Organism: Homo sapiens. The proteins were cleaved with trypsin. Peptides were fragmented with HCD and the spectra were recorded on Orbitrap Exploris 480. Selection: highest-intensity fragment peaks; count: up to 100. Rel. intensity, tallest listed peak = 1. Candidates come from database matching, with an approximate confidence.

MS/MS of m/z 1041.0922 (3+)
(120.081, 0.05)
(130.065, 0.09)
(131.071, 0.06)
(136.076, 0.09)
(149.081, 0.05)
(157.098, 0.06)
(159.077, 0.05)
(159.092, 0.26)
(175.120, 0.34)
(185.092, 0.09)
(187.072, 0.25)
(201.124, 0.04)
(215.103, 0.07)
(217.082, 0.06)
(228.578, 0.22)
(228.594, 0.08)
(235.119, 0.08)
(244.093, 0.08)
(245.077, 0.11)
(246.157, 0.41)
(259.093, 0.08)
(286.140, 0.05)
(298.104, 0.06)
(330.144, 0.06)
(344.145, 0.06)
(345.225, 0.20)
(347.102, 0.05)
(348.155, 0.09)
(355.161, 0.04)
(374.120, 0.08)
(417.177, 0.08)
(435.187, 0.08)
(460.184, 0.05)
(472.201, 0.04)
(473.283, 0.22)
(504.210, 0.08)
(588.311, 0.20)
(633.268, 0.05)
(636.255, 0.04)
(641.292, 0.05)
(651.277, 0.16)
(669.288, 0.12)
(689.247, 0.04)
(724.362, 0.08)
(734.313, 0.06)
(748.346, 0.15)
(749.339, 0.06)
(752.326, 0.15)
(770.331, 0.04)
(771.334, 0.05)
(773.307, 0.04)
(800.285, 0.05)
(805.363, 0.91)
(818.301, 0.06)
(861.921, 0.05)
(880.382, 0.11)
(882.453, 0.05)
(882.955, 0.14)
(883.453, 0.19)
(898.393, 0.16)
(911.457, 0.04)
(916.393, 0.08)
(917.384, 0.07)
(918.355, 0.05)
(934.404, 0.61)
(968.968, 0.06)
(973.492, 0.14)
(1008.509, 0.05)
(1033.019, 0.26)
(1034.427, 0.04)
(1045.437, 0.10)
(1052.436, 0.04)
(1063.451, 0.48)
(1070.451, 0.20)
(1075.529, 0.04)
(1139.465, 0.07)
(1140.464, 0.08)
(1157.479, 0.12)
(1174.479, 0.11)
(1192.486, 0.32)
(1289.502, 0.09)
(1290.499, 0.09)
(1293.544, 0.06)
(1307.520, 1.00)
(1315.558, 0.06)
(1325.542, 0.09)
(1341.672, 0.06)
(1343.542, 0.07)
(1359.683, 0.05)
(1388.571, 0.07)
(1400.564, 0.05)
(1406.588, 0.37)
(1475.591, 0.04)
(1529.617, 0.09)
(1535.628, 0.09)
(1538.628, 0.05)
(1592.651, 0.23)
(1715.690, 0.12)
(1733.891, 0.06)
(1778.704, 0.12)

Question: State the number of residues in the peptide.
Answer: 28 amino acid residues.

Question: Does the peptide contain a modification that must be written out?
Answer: Yes. To report: carbamidomethylation on C23.

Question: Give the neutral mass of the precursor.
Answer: Applying (m/z − 1.00728) × 3 yields 3120.255 Da.

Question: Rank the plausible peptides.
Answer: PSYSSFTQGDSWGEGEVDEEEGC(cam)DQVAR [0.99]

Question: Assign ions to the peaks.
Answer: 120.08 (imm. F), 136.08 (imm. Y), 157.10 (a2), 159.08 (GE-CO internal), 159.09 (imm. W), 175.12 (y1), 185.09 (b2), 187.07 (GE internal), 215.10 (VD internal), 217.08 (DE-CO internal), 244.09 (DQ internal), 245.08 (DE internal), 246.16 (y2), 259.09 (EE internal), 286.14 (GEV internal), 330.14 (b3-H2O), 344.15 (EVD internal), 345.23 (y3), 347.10 (EGC(cam) internal), 348.16 (b3), 374.12 (DEE internal), 417.18 (b4-H2O), 435.19 (b4), 460.18 (SWGE internal), 473.28 (y4), 504.21 (b5-H2O), 588.31 (y5), 641.29 (a6), 651.28 (b6-H2O), 669.29 (b6), 748.35 (y6), 752.33 (b7-H2O), 770.33 (b7), 805.36 (y7), 880.38 (b8-H2O), 898.39 (b8), 916.39 (y8-H2O), 917.38 (y8-NH3), 934.40 (y8), 1045.44 (y9-H2O), 1052.44 (b10-H2O), 1063.45 (y9), 1070.45 (b10), 1139.47 (b11-H2O), 1140.46 (b11-H2O M+1), 1157.48 (b11), 1174.48 (y10-H2O), 1192.49 (y10), 1289.50 (y11-H2O), 1290.50 (y11-NH3), 1307.52 (y11), 1315.56 (a12), 1325.54 (b12-H2O), 1343.54 (b12), 1388.57 (y12-H2O), 1400.56 (b13), 1406.59 (y12), 1529.62 (b14), 1535.63 (y13), 1592.65 (y14), 1715.69 (b16), 1778.70 (y16)

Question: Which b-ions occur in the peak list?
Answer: b2, b3, b4, b6, b7, b8, b10, b11, b12, b13, b14 and b16.